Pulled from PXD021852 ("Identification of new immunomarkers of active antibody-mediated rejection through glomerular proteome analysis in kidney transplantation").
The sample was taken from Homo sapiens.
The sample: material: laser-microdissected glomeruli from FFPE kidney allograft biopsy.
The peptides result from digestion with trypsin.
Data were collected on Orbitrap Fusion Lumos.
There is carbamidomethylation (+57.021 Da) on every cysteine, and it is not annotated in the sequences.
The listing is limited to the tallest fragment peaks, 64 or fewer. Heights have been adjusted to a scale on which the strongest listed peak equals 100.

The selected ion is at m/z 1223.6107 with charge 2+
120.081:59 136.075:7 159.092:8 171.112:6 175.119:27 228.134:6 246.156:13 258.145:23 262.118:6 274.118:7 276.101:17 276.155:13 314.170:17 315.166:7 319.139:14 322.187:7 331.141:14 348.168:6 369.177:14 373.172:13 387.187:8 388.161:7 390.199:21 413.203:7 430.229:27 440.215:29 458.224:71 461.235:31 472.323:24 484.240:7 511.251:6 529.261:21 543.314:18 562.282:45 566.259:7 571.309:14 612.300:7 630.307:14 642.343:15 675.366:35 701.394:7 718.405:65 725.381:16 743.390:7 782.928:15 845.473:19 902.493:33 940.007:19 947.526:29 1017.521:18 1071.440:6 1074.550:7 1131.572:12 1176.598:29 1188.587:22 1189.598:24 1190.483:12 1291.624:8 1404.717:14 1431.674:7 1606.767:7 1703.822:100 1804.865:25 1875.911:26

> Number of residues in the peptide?
23 residues long.

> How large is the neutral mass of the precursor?
2445.207 Da [(m/z − 1.00728) × 2].

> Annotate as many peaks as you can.
175.119 y1; 246.156 y2; 472.323 y4; 701.394 y6; 947.526 y8; 1176.598 y10; 1291.624 y11; 1404.717 y12; 1606.767 y14; 1703.822 y15; 1804.865 y16; 1875.911 y17; 258.145 b3; 387.187 b4; 458.224 b5; 571.309 b6; 642.343 b7; 743.390 b8; 369.177 b4-H2O; 440.215 b5-H2O; 725.381 b8-H2O; 430.229 a5; 543.314 a6; 171.112 internal-GI; 314.170 internal-IEA; 413.203 internal-PSDI; 120.081 F immonium

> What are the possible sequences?
SGIEAIATPSDIDNDFVNDIIAR [secure, 99%]